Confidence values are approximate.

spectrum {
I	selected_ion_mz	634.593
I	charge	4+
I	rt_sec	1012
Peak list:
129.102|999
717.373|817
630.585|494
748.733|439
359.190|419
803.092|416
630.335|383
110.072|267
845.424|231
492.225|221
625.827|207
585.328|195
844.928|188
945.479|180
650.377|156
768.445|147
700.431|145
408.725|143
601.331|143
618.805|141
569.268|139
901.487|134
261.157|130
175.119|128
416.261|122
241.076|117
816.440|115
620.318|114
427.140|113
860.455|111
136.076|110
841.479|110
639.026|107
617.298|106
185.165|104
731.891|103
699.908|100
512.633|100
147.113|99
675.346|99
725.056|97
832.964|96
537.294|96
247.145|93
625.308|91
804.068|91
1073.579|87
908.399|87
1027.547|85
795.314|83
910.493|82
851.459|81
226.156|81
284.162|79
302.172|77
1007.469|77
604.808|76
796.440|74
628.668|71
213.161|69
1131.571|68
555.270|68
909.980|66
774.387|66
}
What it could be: {"KYAEEIHEHVIIKEVPKGMER": "99%"}
Modified residues: none | Monoisotopic mass: 2534.3315 Da | Share of listed intensity explained: 64% | Backbone bonds with an ion: 17 of 20 | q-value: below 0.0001 | From protein: Conserved hypothetical archaeal protein (MMP1223, Q6LXX3) | Position in protein: 307-327 | Protein's organism: Methanococcus maripaludis | Observed mass: 2534.343 Da | Order not shown by the fragments: G18-E20
Fragment annotation: {"175.119": "y(1)", "492.225": "y(4)", "620.318": "y(5)", "717.373": "y(6)", "359.190": "y(6) 2+", "816.440": "y(7)", "408.725": "y(7) 2+", "945.479": "y(8)", "1073.579": "y(9)", "537.294": "y(9) 2+", "650.377": "y(11) 2+", "699.908": "y(12) 2+", "768.445": "y(13) 2+", "512.633": "y(13) 3+", "832.964": "y(14) 2+", "901.487": "y(15) 2+", "601.331": "y(15) 3+", "639.026": "y(16) 3+", "725.056": "y(18) 3+", "748.733": "y(19) 3+", "803.092": "y(20) 3+", "569.268": "b(9) 2+", "618.805": "b(10) 2+", "675.346": "b(11) 2+", "731.891": "b(12) 2+", "860.455": "b(14) 2+", "909.980": "b(15) 2+", "585.328": "y(10)-NH3 2+", "851.459": "b(14)-H2O 2+", "630.335": "precursor-NH3 4+", "185.165": "VI-CO internal", "213.161": "VI internal", "226.156": "PK internal", "110.072": "H immonium", "136.076": "Y immonium", "630.585": "precursor-NH3 4+ 13C"}

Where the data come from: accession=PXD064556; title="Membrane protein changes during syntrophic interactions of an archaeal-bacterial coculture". Species listed for the study: Nitratidesulfovibrio vulgaris str. Hildenborough and Methanococcus maripaludis S2. Sample conditions: treatment: monoculture; material: whole cells; medium: CCMA medium, anaerobic, 37 °C; time: stationary phase. Digested with trypsin. Mass spectrometer Orbitrap Exploris 480, fragmentation HCD.